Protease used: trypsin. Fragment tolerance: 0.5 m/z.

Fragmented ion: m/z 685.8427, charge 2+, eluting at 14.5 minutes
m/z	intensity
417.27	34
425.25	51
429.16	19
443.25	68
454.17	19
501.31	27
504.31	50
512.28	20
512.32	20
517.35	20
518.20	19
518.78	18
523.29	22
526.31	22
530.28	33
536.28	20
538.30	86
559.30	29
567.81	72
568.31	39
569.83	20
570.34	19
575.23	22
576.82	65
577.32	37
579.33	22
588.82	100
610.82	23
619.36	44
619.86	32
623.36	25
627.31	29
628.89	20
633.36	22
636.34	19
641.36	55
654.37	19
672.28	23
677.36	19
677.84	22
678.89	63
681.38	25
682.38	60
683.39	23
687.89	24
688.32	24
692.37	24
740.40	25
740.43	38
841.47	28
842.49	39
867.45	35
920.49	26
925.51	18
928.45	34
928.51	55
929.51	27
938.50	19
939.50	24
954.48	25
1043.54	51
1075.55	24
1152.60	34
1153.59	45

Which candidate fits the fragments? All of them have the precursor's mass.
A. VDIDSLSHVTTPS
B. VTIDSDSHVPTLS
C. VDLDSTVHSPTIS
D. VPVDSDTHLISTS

C

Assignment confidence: very strong, 99%
Fragment annotation:
mz,ion
417.27,y4
425.25,b4-18
443.25,b4
504.31,y5
512.28,b5-18
530.28,b5
576.82,b11^2
623.36,y6-18
636.34,y12^2
641.36,y6
740.43,y7
841.47,y8
867.45,b8
928.51,y9
929.51,y9+i
954.48,b9
1043.54,y10
1152.60,b11